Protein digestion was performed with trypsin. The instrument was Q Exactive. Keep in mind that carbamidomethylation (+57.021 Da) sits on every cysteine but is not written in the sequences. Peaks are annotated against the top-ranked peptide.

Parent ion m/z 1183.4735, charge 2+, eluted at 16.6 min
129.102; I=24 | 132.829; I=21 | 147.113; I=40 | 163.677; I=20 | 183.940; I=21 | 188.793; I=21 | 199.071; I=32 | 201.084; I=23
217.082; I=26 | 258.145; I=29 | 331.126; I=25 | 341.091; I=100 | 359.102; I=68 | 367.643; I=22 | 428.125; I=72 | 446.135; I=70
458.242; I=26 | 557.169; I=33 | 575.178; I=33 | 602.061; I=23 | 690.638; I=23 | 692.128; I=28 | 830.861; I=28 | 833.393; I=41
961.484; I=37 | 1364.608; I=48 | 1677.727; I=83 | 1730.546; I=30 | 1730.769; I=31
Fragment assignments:
341.091	b3-18
1677.727	y14
428.125	b4-18
446.135	b4
359.102	b3
1364.608	y11
833.393	y7
147.113	y1
961.484	y8
557.169	b5-18
575.178	b5
199.071	internal-SQ(-17.03)
258.145	y2-18
830.861	y14-17^2
217.082	internal-SE
331.126	internal-SEN
129.102	y1-18
Top candidate: CSQ(-17.03)SENPSECQDKGEEELEK
Assignment confidence: weak
Other possibilities: n/a
Observed mass: 2364.932 Da